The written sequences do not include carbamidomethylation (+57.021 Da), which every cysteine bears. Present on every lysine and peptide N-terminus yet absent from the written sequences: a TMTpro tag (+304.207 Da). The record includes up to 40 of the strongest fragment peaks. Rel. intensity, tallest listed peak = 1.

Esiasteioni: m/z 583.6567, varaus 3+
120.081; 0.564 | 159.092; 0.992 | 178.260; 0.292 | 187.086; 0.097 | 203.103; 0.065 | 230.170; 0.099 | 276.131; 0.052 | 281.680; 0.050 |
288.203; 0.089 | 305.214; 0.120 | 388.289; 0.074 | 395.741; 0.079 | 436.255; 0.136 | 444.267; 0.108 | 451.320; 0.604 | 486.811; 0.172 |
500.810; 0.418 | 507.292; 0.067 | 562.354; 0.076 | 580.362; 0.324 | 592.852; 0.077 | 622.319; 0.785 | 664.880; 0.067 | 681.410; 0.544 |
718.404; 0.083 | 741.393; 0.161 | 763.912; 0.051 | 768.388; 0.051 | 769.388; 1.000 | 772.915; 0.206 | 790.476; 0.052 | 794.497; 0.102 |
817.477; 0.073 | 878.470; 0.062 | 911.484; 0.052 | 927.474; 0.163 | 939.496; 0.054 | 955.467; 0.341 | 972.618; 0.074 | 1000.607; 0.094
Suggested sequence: MADFWLTEK, probability 0.99
Modified residues: only the fixed ones; Precursor mass error: +1.1 ppm; Explained intensity: 70%; Cleavages seen: 8 of 8; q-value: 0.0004; Protein: Large ribosomal subunit protein bL17m (Mrpl17, Q9D8P4); Protein positions: 75-83; Species: Mus musculus; Neutral mass: 1747.948 Da
Annotation:
  120.081 immonium F
  159.092 immonium W
  281.680 y2-H2O++
  305.214 intact tag
  436.255 b1+
  451.320 y1+
  507.292 b2+
  562.354 y2-H2O+
  580.362 y2+
  622.319 b3+
  681.410 y3+
  741.393 a4+
  769.388 b4+
  794.497 y4+
  927.474 a5+
  955.467 b5+

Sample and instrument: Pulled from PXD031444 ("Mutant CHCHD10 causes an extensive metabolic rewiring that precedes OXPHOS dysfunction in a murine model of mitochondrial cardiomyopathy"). The sample originates from Mus musculus. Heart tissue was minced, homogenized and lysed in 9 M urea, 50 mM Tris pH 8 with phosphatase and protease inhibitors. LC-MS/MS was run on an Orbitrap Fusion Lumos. Sample conditions: material: heart. The digest was prepared with trypsin. Instrument: Orbitrap Fusion Lumos, HCD.